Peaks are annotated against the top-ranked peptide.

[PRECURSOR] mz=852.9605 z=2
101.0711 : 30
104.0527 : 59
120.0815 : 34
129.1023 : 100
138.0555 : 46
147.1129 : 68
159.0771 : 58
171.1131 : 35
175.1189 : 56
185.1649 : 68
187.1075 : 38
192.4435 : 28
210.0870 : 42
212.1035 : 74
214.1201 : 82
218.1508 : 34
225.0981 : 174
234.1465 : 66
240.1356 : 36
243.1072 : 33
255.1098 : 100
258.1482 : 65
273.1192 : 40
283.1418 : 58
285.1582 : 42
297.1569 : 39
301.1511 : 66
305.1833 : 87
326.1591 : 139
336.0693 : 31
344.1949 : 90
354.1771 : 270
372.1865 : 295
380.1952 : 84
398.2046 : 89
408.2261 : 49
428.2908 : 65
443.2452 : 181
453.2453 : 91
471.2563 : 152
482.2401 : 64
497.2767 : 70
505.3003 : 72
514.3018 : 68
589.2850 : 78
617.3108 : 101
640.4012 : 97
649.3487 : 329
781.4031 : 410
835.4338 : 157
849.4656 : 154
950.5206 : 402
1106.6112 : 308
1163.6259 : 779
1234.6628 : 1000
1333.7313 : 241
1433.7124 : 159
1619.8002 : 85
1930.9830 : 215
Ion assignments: y14 (1234.66) | y13 (1163.63) | y10 (950.52) | y7 (649.35) | y12 (1106.61) | b5 (372.19) | b5-H2O (354.18) | y15 (1333.73) | y9 (849.47) | b6 (471.26) | y1-H2O (129.10) | b6-H2O (453.25) | a5 (344.19) | y3 (305.18) | b3 (214.12) | y5 (505.30) | y1 (147.11) | y2 (234.15) | b4 (301.15) | b4-H2O (283.14) | int. SA (159.08) | int. VAGG (285.16) | int. VS (187.11) | int. AV (171.11)
Potential peptides:
- GGVSAVAGGVTTVGSTVASK - secure
PTMs: none | Chemical formula: C71H125N21O27 | Error: +0.6 ppm | Matched intensity: 61% | Cleavages seen: 13 of 19 | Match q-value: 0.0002 | Order not shown by the fragments: G1-V3, G9-V10, T12-V13, G14-S15, T16-V17

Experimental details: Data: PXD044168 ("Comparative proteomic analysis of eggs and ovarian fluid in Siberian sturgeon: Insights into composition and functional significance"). Sample source (organism): Acipenser baerii. The digest was prepared with trypsin. These spectra were measured on Orbitrap Exploris 480.